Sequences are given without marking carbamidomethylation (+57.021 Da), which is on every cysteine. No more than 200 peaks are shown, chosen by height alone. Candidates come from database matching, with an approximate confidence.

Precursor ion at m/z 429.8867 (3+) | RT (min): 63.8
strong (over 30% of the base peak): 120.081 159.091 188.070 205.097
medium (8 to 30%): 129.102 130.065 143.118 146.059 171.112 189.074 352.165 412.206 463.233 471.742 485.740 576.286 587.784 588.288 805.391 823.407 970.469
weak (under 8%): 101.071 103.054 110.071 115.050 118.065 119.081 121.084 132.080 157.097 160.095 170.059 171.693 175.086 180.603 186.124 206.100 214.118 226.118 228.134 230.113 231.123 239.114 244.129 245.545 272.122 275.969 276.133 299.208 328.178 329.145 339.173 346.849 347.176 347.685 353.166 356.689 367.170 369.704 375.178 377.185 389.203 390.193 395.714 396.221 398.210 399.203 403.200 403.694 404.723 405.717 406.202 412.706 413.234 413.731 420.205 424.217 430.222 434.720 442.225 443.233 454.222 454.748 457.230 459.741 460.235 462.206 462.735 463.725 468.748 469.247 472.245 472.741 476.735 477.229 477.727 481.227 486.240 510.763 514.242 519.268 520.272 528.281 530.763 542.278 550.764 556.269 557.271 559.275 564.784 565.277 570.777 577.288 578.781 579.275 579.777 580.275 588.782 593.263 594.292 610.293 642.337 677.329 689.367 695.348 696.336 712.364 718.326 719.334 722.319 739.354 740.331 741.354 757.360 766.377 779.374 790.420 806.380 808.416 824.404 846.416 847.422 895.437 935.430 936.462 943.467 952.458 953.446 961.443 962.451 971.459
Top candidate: LGGVDKHTQFW 99%
PTMs: none
Molecular formula: C60H86N16O16
Matched intensity: 39%
From protein: ADP/ATP translocase 3 (SLC25A6, P12236)
Measured neutral mass: 1286.638 Da
Stretches of unproven order: H7-T8
Peak labels: [(101.071, "immonium Q"), (110.071, "immonium H"), (120.081, "immonium F"), (121.084, "immonium F M+1"), (143.118, "a(2)"), (159.091, "immonium W"), (160.095, "immonium W M+1"), (171.112, "b(2)"), (205.097, "y(1)"), (206.100, "y(1) M+1"), (214.118, "GGV internal"), (228.134, "b(3)"), (272.122, "GVD internal"), (329.145, "GGVD internal"), (352.165, "y(2)"), (353.166, "y(2) M+1"), (367.170, "HTQ internal"), (395.714, "b(8)-18(2+)"), (404.723, "b(8)(2+)"), (424.217, "p-17(3+)"), (442.225, "b(5)"), (459.741, "b(9)-18(2+)"), (460.235, "b(9)-17(2+)"), (468.748, "b(9)(2+)"), (469.247, "b(9)(2+) M+1"), (481.227, "y(7)(2+)"), (514.242, "HTQF internal"), (530.763, "y(8)(2+)"), (542.278, "b(10)(2+)"), (550.764, "y(9)-17(2+)"), (559.275, "y(9)(2+)"), (578.781, "y(10)-18(2+)"), (579.275, "y(10)-17(2+)"), (579.777, "y(10)-17(2+) M+1"), (580.275, "y(10)-17(2+) M+2"), (587.784, "y(10)(2+)"), (588.288, "y(10)(2+) M+1"), (689.367, "b(7)-18"), (718.326, "y(5)"), (719.334, "y(5) M+1"), (790.420, "b(8)-18"), (808.416, "b(8)"), (846.416, "y(6)"), (847.422, "y(6) M+1"), (961.443, "y(7)"), (962.451, "y(7) M+1")]

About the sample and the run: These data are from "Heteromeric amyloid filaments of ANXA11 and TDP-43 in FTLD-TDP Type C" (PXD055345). Organism of origin: Homo sapiens. Experimental condition: material: prefrontal cortex, sarkosyl-insoluble filament extract; clinical group: FTLD-TDP type C; extract: sarkosyl-insoluble, chymotrypsin digest; fraction: 1. Proteolytic enzyme: chymotrypsin. These are HCD spectra acquired on Q Exactive Plus.